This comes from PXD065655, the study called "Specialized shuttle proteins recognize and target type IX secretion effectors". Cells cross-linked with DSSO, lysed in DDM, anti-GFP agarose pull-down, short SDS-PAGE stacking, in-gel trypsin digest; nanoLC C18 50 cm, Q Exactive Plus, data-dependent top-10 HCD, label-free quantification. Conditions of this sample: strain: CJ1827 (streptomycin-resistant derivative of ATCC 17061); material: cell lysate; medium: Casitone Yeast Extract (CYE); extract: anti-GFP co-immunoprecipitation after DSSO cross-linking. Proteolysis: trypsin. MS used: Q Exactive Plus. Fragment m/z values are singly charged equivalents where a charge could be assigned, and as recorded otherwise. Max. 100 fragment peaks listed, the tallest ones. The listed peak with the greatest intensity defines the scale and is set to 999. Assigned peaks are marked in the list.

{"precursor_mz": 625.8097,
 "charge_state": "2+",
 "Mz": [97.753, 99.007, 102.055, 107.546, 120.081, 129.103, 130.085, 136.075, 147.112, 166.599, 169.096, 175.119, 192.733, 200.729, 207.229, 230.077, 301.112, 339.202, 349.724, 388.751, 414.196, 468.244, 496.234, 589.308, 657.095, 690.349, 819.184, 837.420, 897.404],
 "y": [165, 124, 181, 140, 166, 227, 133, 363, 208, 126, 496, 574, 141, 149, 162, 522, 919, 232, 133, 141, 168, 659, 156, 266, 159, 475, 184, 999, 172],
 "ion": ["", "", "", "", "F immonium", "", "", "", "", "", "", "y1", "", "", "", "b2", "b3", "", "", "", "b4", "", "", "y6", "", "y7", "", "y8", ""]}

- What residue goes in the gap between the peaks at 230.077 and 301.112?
  Difference 71.035, in line with alanine (A) (residue mass 71.037).

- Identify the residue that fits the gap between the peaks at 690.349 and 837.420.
  For a gap of 147.071, the match is phenylalanine (F), with residue mass 147.068.

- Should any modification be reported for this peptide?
  None.

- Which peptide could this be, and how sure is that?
  DNALFTAAQGSR
Conf.: firm
Close rivals: none close

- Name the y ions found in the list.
  y1, y6, y7 and y8.